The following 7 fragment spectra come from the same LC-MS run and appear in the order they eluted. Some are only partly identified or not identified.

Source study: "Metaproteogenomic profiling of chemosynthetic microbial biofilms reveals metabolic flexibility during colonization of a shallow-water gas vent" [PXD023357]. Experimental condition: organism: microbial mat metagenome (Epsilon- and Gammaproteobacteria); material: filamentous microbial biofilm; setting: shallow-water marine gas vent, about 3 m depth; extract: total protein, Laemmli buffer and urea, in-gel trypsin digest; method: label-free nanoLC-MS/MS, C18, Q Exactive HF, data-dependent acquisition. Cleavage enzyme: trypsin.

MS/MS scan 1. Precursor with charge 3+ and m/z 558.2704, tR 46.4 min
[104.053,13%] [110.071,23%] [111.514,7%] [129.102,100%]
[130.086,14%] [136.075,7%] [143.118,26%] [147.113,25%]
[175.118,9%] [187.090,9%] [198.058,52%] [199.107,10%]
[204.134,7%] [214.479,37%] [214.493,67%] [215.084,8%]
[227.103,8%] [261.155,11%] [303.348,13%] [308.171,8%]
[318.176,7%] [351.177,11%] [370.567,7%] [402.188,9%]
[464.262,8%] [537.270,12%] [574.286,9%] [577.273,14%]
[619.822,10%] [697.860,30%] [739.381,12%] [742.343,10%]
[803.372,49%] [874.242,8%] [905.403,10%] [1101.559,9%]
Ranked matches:
- MM[+15.9949]GVHGVK[+14.0157]PEMQGNK (low)
- M[+15.9949]MGVHGVK[+14.0157]PEMQGNK (very low)
What each peak is under the best match: {"129.102": "y1-H2O", "803.372": "y7", "697.860": "y13++", "147.113": "y1", "110.071": "Imm-H", "130.086": "y1-NH3", "577.273": "y5", "104.053": "Imm-M", "261.155": "y2", "351.177": "GVHG internal", "619.822": "y11++", "402.188": "y7++", "1101.559": "y10", "215.084": "b2-CH4SO", "318.176": "y3"}

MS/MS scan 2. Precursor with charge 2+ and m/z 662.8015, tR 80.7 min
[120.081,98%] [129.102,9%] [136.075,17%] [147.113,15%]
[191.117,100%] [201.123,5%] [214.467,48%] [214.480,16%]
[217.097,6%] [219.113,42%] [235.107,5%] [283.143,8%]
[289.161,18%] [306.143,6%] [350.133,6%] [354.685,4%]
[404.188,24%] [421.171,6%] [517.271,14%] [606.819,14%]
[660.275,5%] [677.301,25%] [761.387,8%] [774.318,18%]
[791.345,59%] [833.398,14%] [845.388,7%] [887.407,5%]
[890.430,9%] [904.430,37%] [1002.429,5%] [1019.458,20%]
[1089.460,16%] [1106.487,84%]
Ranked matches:
- AFSDLNC[+57.0215]LDRN (high)
What each peak is: {"191.117": "a2", "120.081": "Imm-F", "1106.487": "y9", "791.345": "y6", "219.113": "b2", "904.430": "y7", "677.301": "y5", "404.188": "y3", "1019.458": "y8", "289.161": "y2", "774.318": "y6-NH3", "1089.460": "y9-NH3", "517.271": "y4", "421.171": "b4", "306.143": "b3", "217.097": "FS-H2O internal", "350.133": "FSD internal", "660.275": "y5-NH3", "887.407": "y7-NH3", "1002.429": "y8-NH3", "235.107": "FS internal"}

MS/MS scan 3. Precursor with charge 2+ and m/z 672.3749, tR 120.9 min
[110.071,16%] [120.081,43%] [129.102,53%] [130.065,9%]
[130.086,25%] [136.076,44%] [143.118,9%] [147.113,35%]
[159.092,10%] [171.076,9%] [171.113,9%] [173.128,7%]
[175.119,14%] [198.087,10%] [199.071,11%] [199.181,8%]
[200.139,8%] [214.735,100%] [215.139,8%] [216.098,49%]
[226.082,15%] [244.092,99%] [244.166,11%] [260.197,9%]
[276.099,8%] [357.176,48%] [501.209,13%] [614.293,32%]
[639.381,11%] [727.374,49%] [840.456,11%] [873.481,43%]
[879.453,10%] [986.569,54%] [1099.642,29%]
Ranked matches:
- NEILSFHEILK picked at isotope +1 (high)
What each peak is: {"244.092": "b2", "986.569": "y8", "129.102": "y1-H2O", "216.098": "a2", "357.176": "b3", "873.481": "y7", "120.081": "Imm-F", "147.113": "y1", "1099.642": "y9", "130.086": "y1-NH3", "110.071": "Imm-H", "226.082": "b2-H2O", "501.209": "SFHE internal", "639.381": "y5", "260.197": "y2"}

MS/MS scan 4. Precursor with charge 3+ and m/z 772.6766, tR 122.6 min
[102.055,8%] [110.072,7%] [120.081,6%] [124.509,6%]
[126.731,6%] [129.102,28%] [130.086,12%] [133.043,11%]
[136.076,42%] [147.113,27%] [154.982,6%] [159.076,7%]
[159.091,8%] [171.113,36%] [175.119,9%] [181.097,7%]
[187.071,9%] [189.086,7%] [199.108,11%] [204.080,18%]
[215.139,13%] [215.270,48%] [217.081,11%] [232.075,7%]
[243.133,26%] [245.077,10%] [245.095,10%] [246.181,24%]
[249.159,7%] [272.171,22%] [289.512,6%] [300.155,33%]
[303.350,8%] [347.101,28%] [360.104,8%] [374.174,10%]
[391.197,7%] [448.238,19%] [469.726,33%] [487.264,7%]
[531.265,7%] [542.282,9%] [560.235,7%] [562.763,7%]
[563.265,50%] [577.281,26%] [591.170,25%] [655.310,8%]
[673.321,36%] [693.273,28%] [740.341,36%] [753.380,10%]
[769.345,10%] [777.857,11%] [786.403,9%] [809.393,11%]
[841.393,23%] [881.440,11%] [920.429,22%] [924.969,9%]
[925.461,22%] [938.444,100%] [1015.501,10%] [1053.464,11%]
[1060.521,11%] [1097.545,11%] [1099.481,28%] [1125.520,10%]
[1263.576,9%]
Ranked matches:
- LGELEMIC[+57.0215]ADEDPTYESDVK picked at isotope +2 (high)
What each peak is: {"938.444": "y8", "136.076": "Imm-Y", "740.341": "y6", "171.113": "b2", "673.321": "b6", "469.726": "y8++", "300.155": "b3", "129.102": "y1-H2O", "693.273": "PTYESD internal", "347.101": "C[+57.0215]AD internal", "147.113": "y1", "577.281": "y5", "243.133": "EL internal", "246.181": "y2", "841.393": "y7", "920.429": "y8-H2O", "448.238": "y4", "204.080": "C[+57.0215]A-CO internal", "215.139": "EL-CO internal", "130.086": "y1-NH3", "133.043": "Imm-C(cam)", "217.081": "ES internal", "1053.464": "y9", "199.108": "PT internal", "374.174": "LEM internal", "245.077": "DE internal", "786.403": "b7", "542.282": "b5", "187.071": "GE internal", "655.310": "b6-H2O", "102.055": "Imm-E", "360.104": "DED internal", "181.097": "PT-H2O internal", "159.076": "GE-CO internal", "232.075": "C[+57.0215]A internal", "189.086": "ES-CO internal"}

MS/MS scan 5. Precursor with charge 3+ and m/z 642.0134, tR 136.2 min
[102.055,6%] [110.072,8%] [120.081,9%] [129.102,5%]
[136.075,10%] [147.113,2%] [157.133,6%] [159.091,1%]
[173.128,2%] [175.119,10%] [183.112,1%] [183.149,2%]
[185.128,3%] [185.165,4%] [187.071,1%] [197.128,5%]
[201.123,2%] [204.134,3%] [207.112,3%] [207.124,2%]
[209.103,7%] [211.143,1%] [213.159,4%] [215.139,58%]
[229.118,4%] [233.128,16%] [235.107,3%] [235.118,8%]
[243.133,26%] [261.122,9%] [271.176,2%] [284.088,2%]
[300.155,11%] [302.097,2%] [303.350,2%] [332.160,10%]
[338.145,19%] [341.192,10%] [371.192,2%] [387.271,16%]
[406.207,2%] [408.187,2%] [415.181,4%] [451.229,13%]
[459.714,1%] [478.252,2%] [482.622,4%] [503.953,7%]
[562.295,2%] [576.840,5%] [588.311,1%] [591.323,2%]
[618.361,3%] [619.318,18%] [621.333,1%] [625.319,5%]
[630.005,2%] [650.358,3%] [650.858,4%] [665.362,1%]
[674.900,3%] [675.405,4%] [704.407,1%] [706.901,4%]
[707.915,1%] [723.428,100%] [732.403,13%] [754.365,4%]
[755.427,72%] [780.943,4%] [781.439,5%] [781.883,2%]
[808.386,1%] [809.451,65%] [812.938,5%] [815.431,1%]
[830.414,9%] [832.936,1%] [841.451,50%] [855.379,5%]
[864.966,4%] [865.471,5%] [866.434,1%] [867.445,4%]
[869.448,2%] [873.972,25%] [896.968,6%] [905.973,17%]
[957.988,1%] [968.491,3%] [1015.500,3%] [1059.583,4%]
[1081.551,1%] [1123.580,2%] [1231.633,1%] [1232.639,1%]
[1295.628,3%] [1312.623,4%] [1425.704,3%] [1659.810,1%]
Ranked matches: none found

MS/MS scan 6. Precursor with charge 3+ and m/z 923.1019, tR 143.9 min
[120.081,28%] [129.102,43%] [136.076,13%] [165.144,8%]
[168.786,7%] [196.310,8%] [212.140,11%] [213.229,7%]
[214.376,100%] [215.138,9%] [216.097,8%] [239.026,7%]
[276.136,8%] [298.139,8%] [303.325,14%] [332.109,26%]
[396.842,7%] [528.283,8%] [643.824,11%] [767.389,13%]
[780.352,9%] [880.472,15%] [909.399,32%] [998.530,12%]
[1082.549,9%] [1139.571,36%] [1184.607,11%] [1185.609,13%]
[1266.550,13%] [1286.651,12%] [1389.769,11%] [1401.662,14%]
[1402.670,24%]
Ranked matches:
- M[+15.9949]KFEDIEIEDVDFGAMLEESFKK picked at isotope +1 (fairly high)
What each peak is: {"129.102": "y1-H2O", "1139.571": "y10", "909.399": "b7", "120.081": "Imm-F", "1402.670": "y12 isotope", "880.472": "y7", "1401.662": "y12", "1266.550": "b10", "767.389": "y6", "212.140": "b2-CH4SO", "643.824": "y11++", "1082.549": "y9", "780.352": "b6", "276.136": "b2"}

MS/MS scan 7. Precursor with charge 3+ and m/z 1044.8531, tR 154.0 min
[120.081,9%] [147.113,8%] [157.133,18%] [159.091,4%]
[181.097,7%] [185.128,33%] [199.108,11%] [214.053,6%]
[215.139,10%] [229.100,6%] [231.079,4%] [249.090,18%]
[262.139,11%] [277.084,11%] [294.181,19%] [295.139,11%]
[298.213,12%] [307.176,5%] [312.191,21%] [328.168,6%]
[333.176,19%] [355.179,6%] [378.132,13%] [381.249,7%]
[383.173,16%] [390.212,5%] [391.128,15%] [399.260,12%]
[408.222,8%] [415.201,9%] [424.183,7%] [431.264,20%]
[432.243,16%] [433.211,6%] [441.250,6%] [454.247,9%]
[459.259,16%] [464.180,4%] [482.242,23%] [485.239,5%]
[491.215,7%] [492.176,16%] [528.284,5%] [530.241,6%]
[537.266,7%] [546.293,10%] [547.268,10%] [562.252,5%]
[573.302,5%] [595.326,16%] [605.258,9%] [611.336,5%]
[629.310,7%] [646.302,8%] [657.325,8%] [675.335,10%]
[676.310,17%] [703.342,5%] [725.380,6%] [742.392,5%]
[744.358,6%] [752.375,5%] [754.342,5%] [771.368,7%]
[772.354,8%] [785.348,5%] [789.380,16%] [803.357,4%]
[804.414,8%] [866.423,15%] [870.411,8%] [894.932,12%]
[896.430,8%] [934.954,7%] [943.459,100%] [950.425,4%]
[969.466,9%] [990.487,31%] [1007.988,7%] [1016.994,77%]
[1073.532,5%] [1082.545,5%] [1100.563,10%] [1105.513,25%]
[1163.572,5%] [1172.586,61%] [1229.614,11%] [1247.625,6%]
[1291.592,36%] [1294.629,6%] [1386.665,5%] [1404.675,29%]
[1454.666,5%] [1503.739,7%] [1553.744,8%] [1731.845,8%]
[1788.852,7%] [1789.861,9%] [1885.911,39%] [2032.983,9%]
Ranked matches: no confident match